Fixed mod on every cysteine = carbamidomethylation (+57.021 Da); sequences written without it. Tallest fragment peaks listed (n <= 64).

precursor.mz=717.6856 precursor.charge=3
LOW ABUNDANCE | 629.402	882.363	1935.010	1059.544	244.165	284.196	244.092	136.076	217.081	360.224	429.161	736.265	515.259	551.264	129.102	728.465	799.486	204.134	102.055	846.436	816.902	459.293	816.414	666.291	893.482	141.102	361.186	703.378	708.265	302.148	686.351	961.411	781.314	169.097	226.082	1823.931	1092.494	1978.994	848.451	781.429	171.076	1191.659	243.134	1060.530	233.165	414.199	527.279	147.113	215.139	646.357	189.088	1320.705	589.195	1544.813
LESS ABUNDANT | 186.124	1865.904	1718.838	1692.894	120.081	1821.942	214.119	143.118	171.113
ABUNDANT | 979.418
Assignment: NVFTALGLNELPTDDCFPK 99%
Modified residues: only the fixed ones; Protein match: Male fertility factor kl5 (kl-5, Q5LJN5); Taxon: Drosophila melanogaster; Observed mass: 2150.035 Da; Stretches of unproven order: N1-V2, T4-L6, L8-E10, C16-F17
Fragment matches: 102.055 = imm E, 120.081 = imm F, 129.102 = y1-H2O, 143.118 = int LG-CO, 147.113 = y1, 171.113 = int LG, 186.124 = a2, 189.088 = int TD-CO, 214.119 = b2, 215.139 = int EL-CO, 217.081 = int TD, 226.082 = int NE-H2O, 243.134 = int EL, 244.092 = int NE, 244.165 = y2, 284.196 = int LGL, 361.186 = b3, 414.199 = int GLNE, 429.161 = int PTDD, 515.259 = b5-H2O, 551.264 = y4, 589.195 = int PTDDC, 646.357 = b6, 666.291 = y5, 686.351 = b7-NH3, 703.378 = b7, 736.265 = int PTDDCF, 781.314 = y6, 882.363 = y7, 961.411 = y8-H2O, 979.418 = y8, 1059.544 = b10, 1092.494 = y9

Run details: Sample species: Drosophila melanogaster. Conditions of this sample: strain: w1118; material: sperm from seminal vesicles; time: 7 days old; medium: cornmeal medium. The peptides come from proteins digested with trypsin. Instrument used: Q Exactive.